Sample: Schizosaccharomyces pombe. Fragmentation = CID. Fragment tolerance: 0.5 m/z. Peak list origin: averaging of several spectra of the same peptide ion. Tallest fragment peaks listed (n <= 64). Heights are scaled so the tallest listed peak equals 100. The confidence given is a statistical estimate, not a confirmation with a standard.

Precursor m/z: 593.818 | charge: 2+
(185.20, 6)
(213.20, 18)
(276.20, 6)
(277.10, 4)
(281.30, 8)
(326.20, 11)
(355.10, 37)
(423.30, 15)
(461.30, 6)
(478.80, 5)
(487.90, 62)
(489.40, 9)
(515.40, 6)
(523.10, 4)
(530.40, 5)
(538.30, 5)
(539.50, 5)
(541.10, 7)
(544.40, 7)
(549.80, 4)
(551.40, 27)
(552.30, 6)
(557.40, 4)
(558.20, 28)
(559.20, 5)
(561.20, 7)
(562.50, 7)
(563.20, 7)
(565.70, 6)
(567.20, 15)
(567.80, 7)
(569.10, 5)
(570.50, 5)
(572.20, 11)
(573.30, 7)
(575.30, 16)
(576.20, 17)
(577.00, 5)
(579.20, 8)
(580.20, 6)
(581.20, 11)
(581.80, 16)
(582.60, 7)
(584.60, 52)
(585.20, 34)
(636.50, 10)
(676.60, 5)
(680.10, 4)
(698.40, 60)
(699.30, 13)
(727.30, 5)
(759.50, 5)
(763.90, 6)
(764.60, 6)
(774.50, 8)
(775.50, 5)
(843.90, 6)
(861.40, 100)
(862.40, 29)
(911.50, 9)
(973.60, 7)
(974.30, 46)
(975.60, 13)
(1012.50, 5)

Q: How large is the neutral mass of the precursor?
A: In daltons, 1185.621, from (m/z − 1.00728) × 2.

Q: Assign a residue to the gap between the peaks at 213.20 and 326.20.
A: Between the peaks lies a gap of 113.00, matching leucine or isoleucine (L/I), for which the residue mass is 113.08.

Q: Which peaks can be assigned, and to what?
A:
mz,ion
276.20,y(2) +TR
423.30,y(3) +M(+15.99)
551.40,y(4) +Q
698.40,y(5) +F
861.40,y(6) +Y
487.90,y(7)++ +I
544.40,y(8)++ +L
213.20,b(2) +VL
326.20,b(3) +I
489.40,b(4) +Y
636.50,b(5) +F
764.60,b(6) +Q
911.50,b(7) +M(+15.99)
1012.50,b(8) +T
185.20,a(2)
584.60,parent-H2O++
552.30,y(4) isotope
699.30,y(5) isotope
862.40,y(6) isotope

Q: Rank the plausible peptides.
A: {"VLIYFQM(+15.99)TR": "99%"}

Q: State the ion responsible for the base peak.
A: At m/z 861.40: y(6), corresponding to the last 6 residues (YFQMTR), charge 1+.

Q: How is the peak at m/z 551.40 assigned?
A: The peak at m/z 551.40 comes from y(4), that is, the last 4 residues (QMTR), charge 1+.

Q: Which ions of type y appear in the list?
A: y2, y3, y4, y5, y6, y7 and y8.